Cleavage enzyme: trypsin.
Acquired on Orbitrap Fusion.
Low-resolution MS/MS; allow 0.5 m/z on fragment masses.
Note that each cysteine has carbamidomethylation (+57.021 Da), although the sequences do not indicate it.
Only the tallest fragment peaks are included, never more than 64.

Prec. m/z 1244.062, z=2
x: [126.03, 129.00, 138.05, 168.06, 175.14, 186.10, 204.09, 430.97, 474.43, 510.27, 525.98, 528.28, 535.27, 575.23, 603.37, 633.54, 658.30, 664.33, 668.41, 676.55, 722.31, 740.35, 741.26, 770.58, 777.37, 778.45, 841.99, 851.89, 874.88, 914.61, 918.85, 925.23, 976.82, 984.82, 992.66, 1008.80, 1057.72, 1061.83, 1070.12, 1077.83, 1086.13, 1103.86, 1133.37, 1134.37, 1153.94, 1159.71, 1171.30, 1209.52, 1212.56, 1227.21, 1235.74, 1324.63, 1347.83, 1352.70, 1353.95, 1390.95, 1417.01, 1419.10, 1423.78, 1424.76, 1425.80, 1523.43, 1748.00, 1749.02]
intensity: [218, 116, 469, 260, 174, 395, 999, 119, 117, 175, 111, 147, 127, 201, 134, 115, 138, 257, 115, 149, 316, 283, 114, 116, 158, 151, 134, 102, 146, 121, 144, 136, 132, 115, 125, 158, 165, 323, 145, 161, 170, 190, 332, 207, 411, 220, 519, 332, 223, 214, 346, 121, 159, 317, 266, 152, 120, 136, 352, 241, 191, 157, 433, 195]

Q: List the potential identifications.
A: SGFAM[+15.9949]TEPQVASSDATNIECSIR (prob. 99%)

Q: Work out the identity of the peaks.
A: 1748.00 (y16) | 1423.78 (y13) | 1352.70 (y12) | 722.31 (b7-H2O) | 740.35 (b7) | 664.33 (y5) | 1749.02 (y16 M+1) | 510.27 (b5) | 175.14 (y1) | 777.37 (y6) | 535.27 (y4) | 992.66 (y8) | 633.54 (y11++) | 741.26 (b7 M+1)